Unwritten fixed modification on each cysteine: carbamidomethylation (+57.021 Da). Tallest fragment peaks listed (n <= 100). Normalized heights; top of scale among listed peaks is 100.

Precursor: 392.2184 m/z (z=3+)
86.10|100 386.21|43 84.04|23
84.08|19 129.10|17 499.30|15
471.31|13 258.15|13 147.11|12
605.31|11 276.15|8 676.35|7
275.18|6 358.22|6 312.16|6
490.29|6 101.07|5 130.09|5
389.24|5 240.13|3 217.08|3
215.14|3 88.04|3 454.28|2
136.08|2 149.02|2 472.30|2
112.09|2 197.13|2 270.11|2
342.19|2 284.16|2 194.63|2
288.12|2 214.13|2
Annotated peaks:
  84.04 imm(E-H2O)
  84.08 imm(K-NH3)
  86.10 imm(L/I)
  88.04 imm(D)
  101.07 imm(Q)
  112.09 imm(R-NH3)
  129.10 y1-H2O
  130.09 y1-NH3
  147.11 y1
  197.13 internal TL-H2O
  215.14 internal TL
  217.08 internal DT
  270.11 internal ADT-H2O
  276.15 y2
  288.12 internal ADT
  358.22 a3
  386.21 b3
  389.24 y3
  471.31 a4
  490.29 y4
  499.30 b4
  605.31 y5
  676.35 y6
Putative IDs:
  RTQLADTLEK | high, 99%
Chemical formula: C49H87N15O18; Mass error: -1.7 ppm; Explained intensity: 88%; Bond coverage: 7 of 9; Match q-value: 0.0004; Residues whose order the peaks leave open: R1-Q3

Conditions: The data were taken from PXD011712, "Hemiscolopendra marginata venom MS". Organism(s): Hemiscolopendra marginata. Whole venom (5 ug) trypsin-digested (ProteoExtract kit), spiked with three E. coli standard proteins; nanoLC (Acclaim PepMap C18, 60 min gradient) on Q Exactive HF, data-dependent top-20 HCD, label-free. The digest was prepared with trypsin.